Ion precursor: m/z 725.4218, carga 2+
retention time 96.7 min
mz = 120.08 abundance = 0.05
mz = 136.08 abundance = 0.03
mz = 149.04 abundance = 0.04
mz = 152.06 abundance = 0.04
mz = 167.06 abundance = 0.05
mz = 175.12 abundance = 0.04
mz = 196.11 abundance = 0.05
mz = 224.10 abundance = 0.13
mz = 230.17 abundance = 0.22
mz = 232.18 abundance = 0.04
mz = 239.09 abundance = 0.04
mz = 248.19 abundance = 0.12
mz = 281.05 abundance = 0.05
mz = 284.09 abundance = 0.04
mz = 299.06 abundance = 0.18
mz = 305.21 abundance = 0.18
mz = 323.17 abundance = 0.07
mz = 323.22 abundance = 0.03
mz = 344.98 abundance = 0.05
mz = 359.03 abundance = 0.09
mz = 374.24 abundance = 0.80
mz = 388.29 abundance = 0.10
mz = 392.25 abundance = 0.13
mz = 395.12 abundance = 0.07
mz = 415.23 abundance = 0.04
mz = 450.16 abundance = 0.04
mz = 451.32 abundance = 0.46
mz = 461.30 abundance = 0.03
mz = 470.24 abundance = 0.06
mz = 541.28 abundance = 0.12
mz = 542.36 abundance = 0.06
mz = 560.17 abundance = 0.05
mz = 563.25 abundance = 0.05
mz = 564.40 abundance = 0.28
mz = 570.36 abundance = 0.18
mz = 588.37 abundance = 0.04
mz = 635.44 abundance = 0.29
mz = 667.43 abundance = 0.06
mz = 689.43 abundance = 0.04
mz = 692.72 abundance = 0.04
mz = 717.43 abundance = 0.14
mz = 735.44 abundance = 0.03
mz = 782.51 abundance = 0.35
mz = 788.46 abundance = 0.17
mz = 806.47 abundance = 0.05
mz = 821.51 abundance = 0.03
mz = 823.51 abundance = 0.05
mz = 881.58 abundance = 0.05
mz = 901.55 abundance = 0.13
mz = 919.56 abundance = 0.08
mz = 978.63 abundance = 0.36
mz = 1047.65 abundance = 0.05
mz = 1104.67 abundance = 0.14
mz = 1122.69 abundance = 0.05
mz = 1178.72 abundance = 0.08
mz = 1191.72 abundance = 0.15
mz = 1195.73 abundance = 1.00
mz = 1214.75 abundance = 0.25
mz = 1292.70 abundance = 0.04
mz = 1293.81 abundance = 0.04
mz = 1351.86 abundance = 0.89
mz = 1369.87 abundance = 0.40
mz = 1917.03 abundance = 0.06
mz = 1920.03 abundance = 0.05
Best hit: [TMTpro]-S[Phospho]PVFALK[TMTpro] (confidence 0.99)
Modified residues: a TMTpro tag on the N-terminus, phosphorylation on S1 and a TMTpro tag on K7
Bond coverage: 6 of 6
Protein: Targeting protein for Xklp2 (Tpx2, A2APB8)
Measured neutral mass: 1448.829 Da
Marked peaks:
m/z 120.08: immonium F
m/z 305.21: whole tag
m/z 415.23: internal PVFA
m/z 451.32: y1
m/z 541.28: a2
m/z 564.40: y2
m/z 570.36: b3-H3PO4
m/z 635.44: y3
m/z 717.43: b4-H3PO4
m/z 782.51: y4
m/z 788.46: b5-H3PO4
m/z 881.58: y5
m/z 901.55: b6-H3PO4
m/z 978.63: y6

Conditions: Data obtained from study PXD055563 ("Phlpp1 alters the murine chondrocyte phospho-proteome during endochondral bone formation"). Taxon: Mus musculus. Sample conditions: material: chondrocytes; extract: phosphopeptide enriched (Fe-NTA); fraction: 08. Digestion protease: trypsin. Instrument of acquisition: Orbitrap Fusion Lumos.